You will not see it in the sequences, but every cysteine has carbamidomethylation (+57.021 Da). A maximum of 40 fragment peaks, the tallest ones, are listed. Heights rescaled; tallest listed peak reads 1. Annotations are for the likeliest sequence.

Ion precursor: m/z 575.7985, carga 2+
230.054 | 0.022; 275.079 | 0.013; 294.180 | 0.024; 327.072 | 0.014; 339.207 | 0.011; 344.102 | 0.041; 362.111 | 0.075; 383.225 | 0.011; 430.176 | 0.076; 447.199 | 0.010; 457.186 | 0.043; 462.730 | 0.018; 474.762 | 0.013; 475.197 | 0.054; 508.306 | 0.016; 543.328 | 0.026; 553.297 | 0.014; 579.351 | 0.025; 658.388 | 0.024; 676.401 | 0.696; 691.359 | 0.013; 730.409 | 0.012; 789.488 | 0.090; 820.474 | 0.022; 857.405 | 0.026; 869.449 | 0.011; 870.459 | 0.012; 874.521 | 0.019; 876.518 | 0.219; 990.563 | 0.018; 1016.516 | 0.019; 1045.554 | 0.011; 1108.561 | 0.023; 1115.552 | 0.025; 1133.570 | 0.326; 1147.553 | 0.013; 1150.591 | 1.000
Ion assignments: 294.18 (y2 +FK), 508.31 (y3 +K[+86.0368]), 579.35 (y4 +A), 676.40 (y5 +P), 789.49 (y6 +L), 876.52 (y7 +S), 990.56 (y8 +N), 275.08 (b2 +CN), 362.11 (b3 +S), 475.20 (b4 +L), 857.41 (b7 +PAK[+86.0368]), 344.10 (b3-H2O), 457.19 (b4-H2O), 447.20 (a4), 1150.59 (precursor), 383.23 (int PAK[+86.0368])
Ranked matches:
  CNSLPAK[+86.0368]FK	0.90
Elemental formula: C51H83N13O15S | Error: -2.4 ppm | Matched intensity: 77% | Measured neutral mass: 1149.582 Da | Order not fixed by the main ion series: F8-K9

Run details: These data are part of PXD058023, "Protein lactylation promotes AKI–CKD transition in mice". Origin (species): Mus musculus. Digestion of the proteins employed trypsin. Analysis was carried out on timsTOF Pro. Charge deconvolution was applied to those fragments whose charge was readable.